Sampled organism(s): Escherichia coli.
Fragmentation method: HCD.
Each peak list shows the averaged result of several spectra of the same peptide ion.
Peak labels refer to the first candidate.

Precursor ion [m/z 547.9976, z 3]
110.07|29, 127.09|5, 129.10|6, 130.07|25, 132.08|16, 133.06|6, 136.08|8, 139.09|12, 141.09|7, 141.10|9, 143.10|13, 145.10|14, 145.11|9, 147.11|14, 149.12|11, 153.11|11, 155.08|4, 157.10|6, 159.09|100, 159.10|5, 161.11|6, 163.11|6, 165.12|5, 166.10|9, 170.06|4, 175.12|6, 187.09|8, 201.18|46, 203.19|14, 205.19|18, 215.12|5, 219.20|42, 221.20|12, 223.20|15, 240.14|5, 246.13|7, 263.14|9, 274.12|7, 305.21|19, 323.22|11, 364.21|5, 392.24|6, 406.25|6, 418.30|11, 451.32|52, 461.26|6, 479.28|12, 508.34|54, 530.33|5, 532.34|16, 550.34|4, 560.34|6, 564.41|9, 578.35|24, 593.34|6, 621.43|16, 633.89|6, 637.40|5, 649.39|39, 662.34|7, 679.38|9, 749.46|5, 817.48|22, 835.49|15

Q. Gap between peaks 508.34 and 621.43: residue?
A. That is a gap of 113.09, so it matches leucine or isoleucine (L/I) (residue mass 113.08).

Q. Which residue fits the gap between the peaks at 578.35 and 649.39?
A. Subtraction gives 71.04, which matches the residue mass of alanine (A) (71.04).

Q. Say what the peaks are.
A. y1 +K(+304.21) 451.32; y2 +G 508.34; y3 +I 621.43; b1 +(+304.21)-S 392.24; b2 +S 479.28; b3 +V 578.35; b4 +A 649.39; b6 +VS 835.49; b3-18 560.34; b6-18 817.48; immonium W 159.09; tag ion 305.21

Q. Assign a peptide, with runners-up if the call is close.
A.
#1 (+304.21)-SSVAVSWIGK(+304.21), 99%

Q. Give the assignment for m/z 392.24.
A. The identity of the m/z 392.24 peak is b1: the first residue (S), charge 1+.

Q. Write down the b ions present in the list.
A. b1, b2, b3, b4 and b6.

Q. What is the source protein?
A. CDP-diacylglycerol--glycerol-3-phosphate 3-phosphatidyltransferase (pgsA, P0ABF8), residues 119 to 128.